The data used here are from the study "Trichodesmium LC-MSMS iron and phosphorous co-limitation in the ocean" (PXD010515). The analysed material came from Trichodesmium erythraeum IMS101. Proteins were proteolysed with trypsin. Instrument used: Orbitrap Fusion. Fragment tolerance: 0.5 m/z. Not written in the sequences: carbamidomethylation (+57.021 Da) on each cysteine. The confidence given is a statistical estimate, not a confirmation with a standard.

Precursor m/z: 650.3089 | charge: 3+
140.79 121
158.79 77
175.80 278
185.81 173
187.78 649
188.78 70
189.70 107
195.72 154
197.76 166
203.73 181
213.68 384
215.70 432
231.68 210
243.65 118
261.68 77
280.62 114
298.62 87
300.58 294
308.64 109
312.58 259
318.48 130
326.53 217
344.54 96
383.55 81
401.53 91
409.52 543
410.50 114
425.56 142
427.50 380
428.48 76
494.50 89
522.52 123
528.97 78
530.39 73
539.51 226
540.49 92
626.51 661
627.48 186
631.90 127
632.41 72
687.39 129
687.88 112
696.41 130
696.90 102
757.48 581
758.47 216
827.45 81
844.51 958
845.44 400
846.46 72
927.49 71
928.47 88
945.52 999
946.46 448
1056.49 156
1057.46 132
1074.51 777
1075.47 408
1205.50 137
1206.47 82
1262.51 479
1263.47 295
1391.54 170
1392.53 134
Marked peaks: {"425.56": "y3", "539.51": "y4", "626.51": "y5", "757.48": "y6", "844.51": "y7", "945.52": "y8", "1074.51": "y9", "1205.50": "y10", "1262.51": "y11", "631.90": "y11^2", "1391.54": "y12", "696.41": "y12^2", "687.39": "b6", "827.45": "y7-NH3", "927.49": "y8-H2O", "528.97": "y9-H2O^2", "540.49": "y4 isotope", "627.48": "y5 isotope", "758.47": "y6 isotope", "845.44": "y7 isotope", "946.46": "y8 isotope", "1075.47": "y9 isotope", "1206.47": "y10 isotope", "1263.47": "y11 isotope", "1392.53": "y12 isotope"}
Top hit: ETLTLEGMETSMSNLHR (confidence 99%)
Mods: none; Bonds covered: 10 of 16; Neutral mass: 1947.905 Da; Residues whose order the peaks leave open: E1-L5, L15-R17